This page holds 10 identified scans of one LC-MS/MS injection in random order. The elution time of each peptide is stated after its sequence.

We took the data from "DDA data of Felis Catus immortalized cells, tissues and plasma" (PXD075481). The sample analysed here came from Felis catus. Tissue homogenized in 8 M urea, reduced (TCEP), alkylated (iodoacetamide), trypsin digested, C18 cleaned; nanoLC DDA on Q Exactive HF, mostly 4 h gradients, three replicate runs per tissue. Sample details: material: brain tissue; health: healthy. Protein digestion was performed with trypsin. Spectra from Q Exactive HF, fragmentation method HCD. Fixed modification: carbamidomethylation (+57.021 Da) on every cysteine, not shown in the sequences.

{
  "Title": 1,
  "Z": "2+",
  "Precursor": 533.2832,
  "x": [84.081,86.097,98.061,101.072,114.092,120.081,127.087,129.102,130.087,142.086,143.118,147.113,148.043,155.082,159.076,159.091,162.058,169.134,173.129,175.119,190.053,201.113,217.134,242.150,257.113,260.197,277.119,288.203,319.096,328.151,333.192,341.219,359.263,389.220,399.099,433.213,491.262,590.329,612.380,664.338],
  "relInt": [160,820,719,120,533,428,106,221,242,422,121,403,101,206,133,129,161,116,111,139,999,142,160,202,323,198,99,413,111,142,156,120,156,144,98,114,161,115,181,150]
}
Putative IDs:
1) [Acetyl]-M[Oxidation]EFLQVLK | 99%
Annotation:
Imm-K-NH3: 84.08
Imm-L/I: 86.10
Imm-Q: 101.07
Imm-F: 120.08
y1-H2O: 129.10
y1-NH3: 130.09
y1: 147.11
a1: 162.06
b1: 190.05
y2: 260.20
b2: 319.10
int LQV: 341.22
y3: 359.26
int FLQ: 389.22
Recorded at 73.4 min

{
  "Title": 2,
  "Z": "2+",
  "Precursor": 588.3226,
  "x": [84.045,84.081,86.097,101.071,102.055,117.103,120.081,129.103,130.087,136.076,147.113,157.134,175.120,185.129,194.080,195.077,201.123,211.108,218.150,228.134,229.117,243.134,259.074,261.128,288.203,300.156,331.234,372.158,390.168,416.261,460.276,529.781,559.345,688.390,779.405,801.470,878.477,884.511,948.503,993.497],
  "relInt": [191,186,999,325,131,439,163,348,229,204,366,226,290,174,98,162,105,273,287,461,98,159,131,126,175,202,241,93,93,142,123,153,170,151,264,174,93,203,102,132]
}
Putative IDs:
1) VQM[Oxidation]LEVELAK | 99%
Annotation:
Imm-E-H2O: 84.05
Imm-K-NH3: 84.08
Imm-L/I: 86.10
Imm-Q: 101.07
Imm-E: 102.06
y1-H2O: 129.10
y1-NH3: 130.09
y1: 147.11
y2-NH3: 201.12
b2-NH3: 211.11
y2: 218.15
b2: 228.13
int EV: 229.12
int LE: 243.13
int M[Oxidation]L: 261.13
y3: 331.23
int M[Oxidation]LE-H2O: 372.16
int M[Oxidation]LE: 390.17
y4: 460.28
y9-H2O^2+: 529.78
y5: 559.35
y6: 688.39
y7: 801.47
y8-CH4SO: 884.51
y8: 948.50
Probably co-isolated: LADVYQAELR (2+), giving y1 175.12, b2 185.13, y2 288.20, b3 300.16, y6 779.41, y7 878.48, y8 993.50
Recorded at 28.7 min

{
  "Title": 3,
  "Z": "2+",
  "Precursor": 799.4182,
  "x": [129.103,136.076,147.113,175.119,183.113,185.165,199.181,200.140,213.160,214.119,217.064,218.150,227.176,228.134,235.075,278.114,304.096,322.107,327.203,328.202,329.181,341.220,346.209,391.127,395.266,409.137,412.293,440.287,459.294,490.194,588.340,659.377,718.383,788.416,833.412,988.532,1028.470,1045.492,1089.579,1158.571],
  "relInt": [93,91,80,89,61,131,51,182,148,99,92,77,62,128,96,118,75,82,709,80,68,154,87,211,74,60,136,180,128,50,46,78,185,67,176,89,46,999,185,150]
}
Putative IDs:
1) IVNLLPDDAVNSATR | 90%
Annotation:
y1: 175.12
a2: 185.17
int LL-CO: 199.18
int NL-CO: 200.14
b2: 213.16
int VN: 214.12
int LL: 227.18
int NL: 228.13
b3: 327.20
int NLL: 341.22
a4: 412.29
b4: 440.29
y7: 718.38
y8: 833.41
y10-NH3: 1028.47
y10: 1045.49
y11: 1158.57
Probably co-isolated: SSM[Oxidation]SVTSLEAELQAK (2+), giving y1 147.11, y2 218.15, b3 322.11, y3 346.21, b4 409.14, y4 459.29, y5 588.34, y6 659.38, y7 788.42, y9 988.53, y10 1089.58
Recorded at 37.3 min

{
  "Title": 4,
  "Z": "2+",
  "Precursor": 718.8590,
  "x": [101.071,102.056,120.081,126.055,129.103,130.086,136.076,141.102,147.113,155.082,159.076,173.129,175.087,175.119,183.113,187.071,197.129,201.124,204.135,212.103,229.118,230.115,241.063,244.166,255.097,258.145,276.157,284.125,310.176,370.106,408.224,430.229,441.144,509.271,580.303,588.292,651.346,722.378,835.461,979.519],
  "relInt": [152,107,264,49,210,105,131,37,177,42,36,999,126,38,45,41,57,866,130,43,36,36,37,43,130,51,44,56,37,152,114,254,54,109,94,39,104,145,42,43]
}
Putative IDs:
1) TVEGAGSIAAATGFGK | 90%
Annotation:
Imm-E: 102.06
Imm-F: 120.08
y1-H2O: 129.10
y1-NH3: 130.09
y1: 147.11
int TG: 159.08
a2: 173.13
b2-H2O: 183.11
int EG: 187.07
b2: 201.12
y2: 204.14
int ATG-H2O: 212.10
int VE: 229.12
int ATG: 230.12
int GSI: 258.15
y4: 408.22
y5: 509.27
y6: 580.30
y7: 651.35
y8: 722.38
y9: 835.46
y11: 979.52
Recorded at 67.0 min

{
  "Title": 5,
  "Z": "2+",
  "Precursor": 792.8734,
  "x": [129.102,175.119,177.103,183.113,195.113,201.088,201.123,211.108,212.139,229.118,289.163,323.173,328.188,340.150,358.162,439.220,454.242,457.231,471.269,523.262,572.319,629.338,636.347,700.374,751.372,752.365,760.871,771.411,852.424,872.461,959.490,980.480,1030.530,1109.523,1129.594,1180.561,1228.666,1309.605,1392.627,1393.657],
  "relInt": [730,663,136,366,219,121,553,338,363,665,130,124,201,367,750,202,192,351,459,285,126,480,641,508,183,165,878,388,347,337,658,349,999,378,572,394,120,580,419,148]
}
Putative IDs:
1) KM[Oxidation]EAEQTDLSFNR | 99%
Annotation:
y1: 175.12
b2-CH4SO: 212.14
y2: 289.16
b6-H2O^2+: 358.16
y4: 523.26
y5: 636.35
y6: 751.37
precursor-CH4SO^2+: 760.87
y7: 852.42
y8: 980.48
y9: 1109.52
y10: 1180.56
y11: 1309.61
Probably co-isolated: EVEVVASTAAGTPAQR (2+), giving b2 229.12, b4 457.23, y4 471.27, y5 572.32, y6 629.34, y7 700.37, y8 771.41, y9 872.46, y10 959.49, y11 1030.53, y12 1129.59, y13 1228.67
Recorded at 23.2 min

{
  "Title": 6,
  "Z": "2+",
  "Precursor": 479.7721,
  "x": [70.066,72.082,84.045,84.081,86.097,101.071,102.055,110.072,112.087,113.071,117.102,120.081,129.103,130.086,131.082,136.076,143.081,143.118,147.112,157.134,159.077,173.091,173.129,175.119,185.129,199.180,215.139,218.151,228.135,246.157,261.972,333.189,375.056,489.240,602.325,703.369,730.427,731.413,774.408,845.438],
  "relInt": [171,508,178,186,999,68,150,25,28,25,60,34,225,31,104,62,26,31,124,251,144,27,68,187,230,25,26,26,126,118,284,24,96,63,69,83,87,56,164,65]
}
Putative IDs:
1) LAATLNEAR | 99%
Annotation:
Imm-E-H2O: 84.05
Imm-L/I: 86.10
Imm-E: 102.06
Imm-R-NH3: 112.09
int AA: 143.08
a2: 157.13
int AT: 173.09
y1: 175.12
b2: 185.13
int TL: 215.14
int LN: 228.14
y2: 246.16
y4: 489.24
y5: 602.33
y6: 703.37
y7: 774.41
y8: 845.44
Recorded at 19.7 min

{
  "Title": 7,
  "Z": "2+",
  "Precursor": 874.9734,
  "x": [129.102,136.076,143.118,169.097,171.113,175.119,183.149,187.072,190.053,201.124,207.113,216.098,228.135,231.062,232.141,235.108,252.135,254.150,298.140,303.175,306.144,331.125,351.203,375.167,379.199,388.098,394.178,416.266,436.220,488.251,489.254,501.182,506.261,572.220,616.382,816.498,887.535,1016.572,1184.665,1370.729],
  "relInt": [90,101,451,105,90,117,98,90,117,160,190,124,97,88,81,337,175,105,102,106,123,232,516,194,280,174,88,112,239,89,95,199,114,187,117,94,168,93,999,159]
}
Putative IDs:
1) [Gln->pyro-Glu]-QPAVGEPAEATVTVLAGR | 99%
Annotation:
y1: 175.12
int AVG: 228.14
y2: 232.14
a3: 252.14
int EPA: 298.14
y3: 303.18
a4: 351.20
b4: 379.20
y4: 416.27
b5: 436.22
y6: 616.38
y8: 816.50
y9: 887.54
y10: 1016.57
y12: 1184.67
y14: 1370.73
Recorded at 54.9 min

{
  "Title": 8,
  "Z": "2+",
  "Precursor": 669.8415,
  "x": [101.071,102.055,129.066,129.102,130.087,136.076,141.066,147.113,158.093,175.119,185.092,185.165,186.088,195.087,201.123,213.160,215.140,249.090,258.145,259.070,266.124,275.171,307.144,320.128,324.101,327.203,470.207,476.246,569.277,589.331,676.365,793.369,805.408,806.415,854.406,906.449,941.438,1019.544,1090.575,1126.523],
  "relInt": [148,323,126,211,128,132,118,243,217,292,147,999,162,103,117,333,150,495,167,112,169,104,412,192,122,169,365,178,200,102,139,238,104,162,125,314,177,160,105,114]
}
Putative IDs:
1) M[Oxidation]TAILTTDVSDR | 90%
Annotation:
y1-NH3: 158.09
y1: 175.12
b2-CH4SO: 185.09
b2: 249.09
b3: 320.13
y4: 476.25
y7: 793.37
y8: 906.45
y9: 1019.54
y10: 1090.58
Probably co-isolated: LVNASGEVVYCK (2+), giving y1 147.11, b2 213.16, y2 307.14, b3 327.20, y3 470.21, y4 569.28, y7 854.41, y8 941.44, y10 1126.52
Recorded at 26.3 min

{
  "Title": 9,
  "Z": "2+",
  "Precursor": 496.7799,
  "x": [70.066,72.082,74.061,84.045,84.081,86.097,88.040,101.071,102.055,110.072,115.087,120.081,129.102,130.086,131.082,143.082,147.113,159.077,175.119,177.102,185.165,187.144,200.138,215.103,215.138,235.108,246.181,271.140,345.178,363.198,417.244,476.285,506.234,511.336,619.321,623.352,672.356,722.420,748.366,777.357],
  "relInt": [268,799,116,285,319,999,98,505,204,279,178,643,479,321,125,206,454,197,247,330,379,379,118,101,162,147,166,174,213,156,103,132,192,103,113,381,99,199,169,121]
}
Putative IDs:
1) AAQVFISTR | 99%
Annotation:
Imm-V: 72.08
Imm-T: 74.06
Imm-Q-NH3: 84.05
Imm-L/I: 86.10
Imm-Q: 101.07
a2: 115.09
Imm-F: 120.08
b2: 143.08
y1: 175.12
b3: 271.14
y3: 363.20
y4: 476.29
y5: 623.35
y6: 722.42
Recorded at 24.5 min

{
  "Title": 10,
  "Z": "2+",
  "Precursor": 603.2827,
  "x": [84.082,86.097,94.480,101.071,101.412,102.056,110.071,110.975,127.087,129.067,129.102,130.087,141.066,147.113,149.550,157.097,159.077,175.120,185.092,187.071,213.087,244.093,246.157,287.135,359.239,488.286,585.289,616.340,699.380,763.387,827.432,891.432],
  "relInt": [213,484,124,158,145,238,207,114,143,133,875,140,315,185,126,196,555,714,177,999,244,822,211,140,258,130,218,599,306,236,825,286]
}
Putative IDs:
1) GEGAGAM[Oxidation]QELAR | 99%
Annotation:
Imm-L/I: 86.10
Imm-Q: 101.07
Imm-E: 102.06
int GA: 129.07
a2: 159.08
y1: 175.12
b2: 187.07
b3: 244.09
y2: 246.16
y3: 359.24
y4: 488.29
y5: 616.34
y6-CH4SO: 699.38
y6: 763.39
y8: 891.43
Recorded at 15.8 min